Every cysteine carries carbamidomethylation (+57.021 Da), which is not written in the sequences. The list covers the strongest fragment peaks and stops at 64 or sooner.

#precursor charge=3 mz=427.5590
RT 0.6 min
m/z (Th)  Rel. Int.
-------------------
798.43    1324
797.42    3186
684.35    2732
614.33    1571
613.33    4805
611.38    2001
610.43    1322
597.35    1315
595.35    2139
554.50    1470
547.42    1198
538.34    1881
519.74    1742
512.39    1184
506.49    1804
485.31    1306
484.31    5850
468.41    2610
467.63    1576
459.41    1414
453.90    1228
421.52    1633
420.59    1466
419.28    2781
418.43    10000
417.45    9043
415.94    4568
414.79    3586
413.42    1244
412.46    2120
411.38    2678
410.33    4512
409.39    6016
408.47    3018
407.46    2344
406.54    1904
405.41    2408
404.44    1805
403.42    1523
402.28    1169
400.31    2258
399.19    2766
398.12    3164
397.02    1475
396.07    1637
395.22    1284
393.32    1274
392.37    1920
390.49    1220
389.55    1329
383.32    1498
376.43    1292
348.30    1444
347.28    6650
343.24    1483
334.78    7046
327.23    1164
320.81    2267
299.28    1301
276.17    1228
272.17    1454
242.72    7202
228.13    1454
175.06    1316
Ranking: unidentified

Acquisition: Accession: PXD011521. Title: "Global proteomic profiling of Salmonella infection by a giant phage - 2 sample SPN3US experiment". The enzyme used for digestion was trypsin. Run on LTQ Orbitrap Velos. MS2 resolution: low (0.5 m/z tolerance).